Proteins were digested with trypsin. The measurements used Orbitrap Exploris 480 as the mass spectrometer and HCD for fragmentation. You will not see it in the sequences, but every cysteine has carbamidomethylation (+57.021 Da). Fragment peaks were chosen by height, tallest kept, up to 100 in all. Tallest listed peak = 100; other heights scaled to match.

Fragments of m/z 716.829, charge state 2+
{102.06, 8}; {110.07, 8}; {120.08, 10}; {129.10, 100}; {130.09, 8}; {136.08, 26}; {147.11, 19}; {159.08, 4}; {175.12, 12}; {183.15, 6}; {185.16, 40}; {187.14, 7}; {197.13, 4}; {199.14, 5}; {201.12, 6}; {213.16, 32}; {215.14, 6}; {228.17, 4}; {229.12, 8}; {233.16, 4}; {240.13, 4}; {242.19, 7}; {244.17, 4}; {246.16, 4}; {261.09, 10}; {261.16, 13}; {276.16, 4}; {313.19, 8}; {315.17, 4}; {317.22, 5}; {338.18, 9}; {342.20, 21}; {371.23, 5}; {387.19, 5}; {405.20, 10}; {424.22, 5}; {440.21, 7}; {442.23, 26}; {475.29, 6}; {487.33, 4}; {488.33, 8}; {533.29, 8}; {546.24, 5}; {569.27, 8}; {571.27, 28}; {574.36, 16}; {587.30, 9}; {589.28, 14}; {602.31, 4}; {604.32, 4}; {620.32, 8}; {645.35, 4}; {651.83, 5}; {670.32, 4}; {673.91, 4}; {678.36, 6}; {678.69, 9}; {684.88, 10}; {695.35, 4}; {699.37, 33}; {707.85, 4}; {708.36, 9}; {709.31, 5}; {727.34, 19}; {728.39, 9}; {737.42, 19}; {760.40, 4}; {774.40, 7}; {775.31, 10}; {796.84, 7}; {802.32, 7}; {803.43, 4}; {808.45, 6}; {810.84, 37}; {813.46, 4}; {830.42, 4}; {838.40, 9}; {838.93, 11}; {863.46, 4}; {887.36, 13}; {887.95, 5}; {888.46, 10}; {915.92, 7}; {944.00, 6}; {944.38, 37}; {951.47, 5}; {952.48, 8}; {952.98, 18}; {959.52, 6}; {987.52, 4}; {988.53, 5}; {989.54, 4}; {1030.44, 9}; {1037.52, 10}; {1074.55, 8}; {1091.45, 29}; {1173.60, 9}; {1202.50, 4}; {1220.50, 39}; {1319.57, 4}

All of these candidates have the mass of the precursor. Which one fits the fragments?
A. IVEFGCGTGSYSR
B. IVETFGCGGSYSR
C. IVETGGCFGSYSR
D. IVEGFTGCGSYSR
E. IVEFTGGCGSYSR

Option A: IVEFGCGTGSYSR. Matching the b and y ions to the spectrum gives 12 for A, 8 for B, 8 for C, 9 for D and 9 for E.

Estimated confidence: 0.99
Matched peaks: 175.12: y1, 569.27: y5, 670.32: y6, 727.34: y7, 887.36: y8, 944.38: y9, 1091.45: y10, 546.24: y10++, 1220.50: y11, 1319.57: y12, 213.16: b2, 342.20: b3, 709.31: y7-H2O, 1202.50: y11-H2O, 185.16: a2, 102.06: imm E, 120.08: imm F, 136.08: imm Y
Likely interfering peptide: KADGSSYEANCATHGAPLGGDAYVNTIK (4+), giving 147.11: y1, 315.17: b3, 475.29: y4, 574.36: y5, 737.42: y6, 808.45: y7, 1037.52: y10